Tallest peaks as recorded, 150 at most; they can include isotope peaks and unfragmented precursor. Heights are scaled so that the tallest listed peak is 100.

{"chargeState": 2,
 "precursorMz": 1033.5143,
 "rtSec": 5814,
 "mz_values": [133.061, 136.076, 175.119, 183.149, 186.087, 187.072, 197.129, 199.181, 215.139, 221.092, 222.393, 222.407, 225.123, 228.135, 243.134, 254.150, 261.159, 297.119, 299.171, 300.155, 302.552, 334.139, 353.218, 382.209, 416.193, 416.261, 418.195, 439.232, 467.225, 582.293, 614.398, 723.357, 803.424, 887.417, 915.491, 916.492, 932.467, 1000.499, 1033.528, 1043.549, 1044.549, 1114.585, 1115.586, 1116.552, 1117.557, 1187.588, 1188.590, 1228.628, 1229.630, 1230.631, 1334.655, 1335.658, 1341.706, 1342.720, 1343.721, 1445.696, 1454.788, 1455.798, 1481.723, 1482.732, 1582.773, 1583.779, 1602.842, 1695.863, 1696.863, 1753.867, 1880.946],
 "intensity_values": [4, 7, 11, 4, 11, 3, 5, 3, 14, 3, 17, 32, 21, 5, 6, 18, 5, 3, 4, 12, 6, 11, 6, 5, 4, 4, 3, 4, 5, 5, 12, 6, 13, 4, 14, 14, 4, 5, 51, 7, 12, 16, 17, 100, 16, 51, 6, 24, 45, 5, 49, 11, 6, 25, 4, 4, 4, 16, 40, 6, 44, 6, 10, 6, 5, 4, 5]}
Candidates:
* GQAGGLTFFAPSEERLESGL	strong, 90%
Modifications: none | Formula: C91H140N24O31 | Neutral mass: 2065.014 Da | Termini: one end was not made by the enzyme | Residues whose order the peaks leave open: G1-Q2, A3-G5, P11-S12, E14-L20
Annotated peaks:
186.087,b2
197.129,int(LT-H2O)
215.139,int(LT)
225.123,int(LE-H2O)
228.135,int(GGL)
243.134,int(LE)
297.119,b4-NH3
299.171,int(AGGL)
467.225,b6-NH3
803.424,y7
887.417,b17-NH3++
932.467,y8
1116.552,y10
1117.557,y10 M+1
1187.588,y11
1188.590,y11 M+1
1334.655,y12
1335.658,y12 M+1
1481.723,y13
1482.732,y13 M+1
1582.773,y14
1583.779,y14 M+1
1695.863,y15
1696.863,y15 M+1
1880.946,y18

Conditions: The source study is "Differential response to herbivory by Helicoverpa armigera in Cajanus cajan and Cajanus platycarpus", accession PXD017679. Sample source (organism): Cajanus cajan. Sample details: material: leaf. Digestion enzyme: trypsin. The data come from Q Exactive HF.